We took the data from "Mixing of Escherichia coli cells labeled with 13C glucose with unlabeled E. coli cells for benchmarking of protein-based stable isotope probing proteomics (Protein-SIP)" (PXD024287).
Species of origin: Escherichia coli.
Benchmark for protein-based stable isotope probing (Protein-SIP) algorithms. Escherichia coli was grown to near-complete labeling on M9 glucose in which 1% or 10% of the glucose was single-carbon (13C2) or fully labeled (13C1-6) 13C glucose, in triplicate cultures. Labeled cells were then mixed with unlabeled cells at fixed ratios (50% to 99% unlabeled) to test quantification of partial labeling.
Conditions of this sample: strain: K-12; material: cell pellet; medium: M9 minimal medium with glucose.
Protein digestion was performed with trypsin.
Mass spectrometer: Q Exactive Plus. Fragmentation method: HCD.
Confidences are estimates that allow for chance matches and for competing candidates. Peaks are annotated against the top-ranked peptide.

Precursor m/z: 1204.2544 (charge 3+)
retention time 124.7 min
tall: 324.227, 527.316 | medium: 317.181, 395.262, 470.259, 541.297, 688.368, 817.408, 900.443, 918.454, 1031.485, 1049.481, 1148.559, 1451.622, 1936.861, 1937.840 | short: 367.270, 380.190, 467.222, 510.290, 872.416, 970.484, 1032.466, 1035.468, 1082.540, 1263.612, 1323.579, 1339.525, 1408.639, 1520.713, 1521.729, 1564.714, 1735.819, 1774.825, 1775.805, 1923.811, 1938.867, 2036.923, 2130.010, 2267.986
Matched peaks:
ion	m/z
y3	317.181
internal LPL	324.227
internal LHE	380.190
internal PLIA	395.262
internal ESLH	467.222
b5	470.259
y9^2	510.290
y5	527.316
b6	541.297
b7	688.368
b8	817.408
b9-H2O	900.443
b9	918.454
b10-H2O	1031.485
b10	1049.481
b11	1148.559
b15	1520.713
Leading candidate: AGVELAFETMVDSGIIEESAYYESLHELPLIAN (prob. 90%)
Mods: none
Molecular formula: C162H248N36O55S
Calculated mass: 3609.7436 Da
Error: -0.6 ppm
Explained intensity: 70%
Cleavages seen: 11 of 32
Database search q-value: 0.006
Taxon: Escherichia coli
Observed mass: 3609.741 Da
Residues the ladder does not order: A1-L5, D12-I15, I16-S24, L25-L28, P29-L30, I31-N33